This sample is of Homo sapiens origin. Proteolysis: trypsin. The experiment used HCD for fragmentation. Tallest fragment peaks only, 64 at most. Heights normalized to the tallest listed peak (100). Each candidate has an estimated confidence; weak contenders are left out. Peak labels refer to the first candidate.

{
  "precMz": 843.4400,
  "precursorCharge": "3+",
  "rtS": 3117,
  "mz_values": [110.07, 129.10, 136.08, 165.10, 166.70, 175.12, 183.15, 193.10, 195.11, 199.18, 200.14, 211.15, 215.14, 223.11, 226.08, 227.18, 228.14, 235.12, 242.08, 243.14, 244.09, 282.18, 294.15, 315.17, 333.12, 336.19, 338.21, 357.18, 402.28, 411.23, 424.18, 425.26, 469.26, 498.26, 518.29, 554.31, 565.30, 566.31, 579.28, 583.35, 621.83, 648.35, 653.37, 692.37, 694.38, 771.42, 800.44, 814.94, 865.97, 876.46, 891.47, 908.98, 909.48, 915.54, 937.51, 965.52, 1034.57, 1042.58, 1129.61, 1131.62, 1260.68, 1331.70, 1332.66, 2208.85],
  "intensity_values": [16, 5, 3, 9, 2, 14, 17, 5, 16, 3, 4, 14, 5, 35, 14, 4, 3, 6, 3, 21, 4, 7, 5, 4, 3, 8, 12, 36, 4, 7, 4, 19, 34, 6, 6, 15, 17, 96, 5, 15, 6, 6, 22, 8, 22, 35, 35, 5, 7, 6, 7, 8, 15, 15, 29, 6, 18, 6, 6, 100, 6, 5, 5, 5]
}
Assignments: 175.12 y1 +R | 425.26 y3 +HI | 554.31 y4 +E | 653.37 y5 +V | 800.44 y6 +F | 937.51 y7 +H | 469.26 y7²⁺ | 1034.57 y8 +P | 1131.62 y9 +P | 566.31 y9²⁺ | 1331.70 y11 +AE | 771.42 y13²⁺ +PL | 814.94 y14²⁺ +S | 908.98 y16²⁺ +ST | 965.52 y17²⁺ +L | 243.14 b2 +Q(+0.98)I | 621.83 y10-H2O²⁺ | 338.21 b3-H2O | 694.38 b6-H2O | 215.14 a2 | 183.15 PL-CO internal | 195.11 PP internal | 199.18 IL-CO internal | 200.14 NL-CO internal | 211.15 PL internal | 226.08 EN-H2O internal | 227.18 IL internal | 228.14 NL internal | 235.12 PH internal | 244.09 EN internal | 282.18 PLA internal | 315.17 NLS internal | 357.18 LEN internal | 411.23 PLAE internal | 110.07 H immonium | 909.48 y16²⁺ isotope
Top hit: Q(+0.98)ILENLSTSPLAEPPHFVEHIR
How sure: probable
Modifications: deamidation on Q1
Formula: C114H178N30O35
Bonds covered: 14 of 21
Protein match: Protein N-terminal asparagine amidohydrolase (NTAN1, Q96AB6)
Residues: 248-269
Species: Homo sapiens
Precursor neutral mass: 2527.298 Da
Order not shown by the fragments: Q1-I2, L3-N5, S7-T8, P10-L11, A12-E13, H20-I21